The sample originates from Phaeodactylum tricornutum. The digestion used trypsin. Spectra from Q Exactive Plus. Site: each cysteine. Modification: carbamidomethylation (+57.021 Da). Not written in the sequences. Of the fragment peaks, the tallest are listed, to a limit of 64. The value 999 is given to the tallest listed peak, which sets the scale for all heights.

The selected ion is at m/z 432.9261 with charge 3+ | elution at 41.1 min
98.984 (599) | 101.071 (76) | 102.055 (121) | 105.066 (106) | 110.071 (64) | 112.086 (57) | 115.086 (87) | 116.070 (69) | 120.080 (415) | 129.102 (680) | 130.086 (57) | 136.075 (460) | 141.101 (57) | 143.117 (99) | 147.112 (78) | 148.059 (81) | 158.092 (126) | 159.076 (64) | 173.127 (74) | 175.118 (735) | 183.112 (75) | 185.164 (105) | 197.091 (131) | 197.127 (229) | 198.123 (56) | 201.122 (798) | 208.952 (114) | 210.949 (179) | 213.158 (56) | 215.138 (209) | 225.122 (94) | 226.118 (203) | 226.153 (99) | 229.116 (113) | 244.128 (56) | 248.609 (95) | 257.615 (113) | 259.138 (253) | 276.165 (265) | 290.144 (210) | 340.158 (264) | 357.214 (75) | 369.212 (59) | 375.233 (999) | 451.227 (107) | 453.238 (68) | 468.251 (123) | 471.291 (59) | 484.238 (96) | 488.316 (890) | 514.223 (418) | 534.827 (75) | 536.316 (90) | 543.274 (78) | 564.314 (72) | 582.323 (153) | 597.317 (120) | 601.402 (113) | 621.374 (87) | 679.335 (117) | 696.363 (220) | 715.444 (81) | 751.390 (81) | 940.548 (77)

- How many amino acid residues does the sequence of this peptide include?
  Peptide length = 11 residues.

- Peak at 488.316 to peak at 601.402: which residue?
  Delta = 113.086; match: leucine or isoleucine (L/I) (residue mass 113.084).

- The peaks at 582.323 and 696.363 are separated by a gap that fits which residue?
  Subtraction gives 114.040, which matches the residue mass of asparagine (N) (114.043).

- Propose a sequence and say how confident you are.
  DLKPQNLLVTR
Estimated probability: 0.99

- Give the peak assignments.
  175.118 y1; 276.165 y2; 375.233 y3; 488.316 y4; 601.402 y5; 715.444 y6; 940.548 y8; 534.827 y9^2; 229.116 b2; 357.214 b3; 582.323 b5; 696.363 b6; 158.092 y1-17; 259.138 y2-17; 471.291 y4-17; 564.314 b5-18; 679.335 b6-17; 201.122 a2; 185.164 int LV-28; 198.123 int PQ-28; 213.158 int LV; 226.118 int PQ; 226.153 int KP; 340.158 int PQN; 468.251 int KPQN; 101.071 immonium Q; 112.086 immonium R-17

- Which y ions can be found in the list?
  y1, y2, y3, y4, y5, y6, y8 and y9.

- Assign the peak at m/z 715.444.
  m/z 715.444 represents y6, namely the last 6 residues (NLLVTR), charge 1+.

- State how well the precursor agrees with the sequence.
  The calculated m/z is 432.9260, so the error is +0.3 ppm.

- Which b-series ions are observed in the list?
  b2, b3, b5 and b6.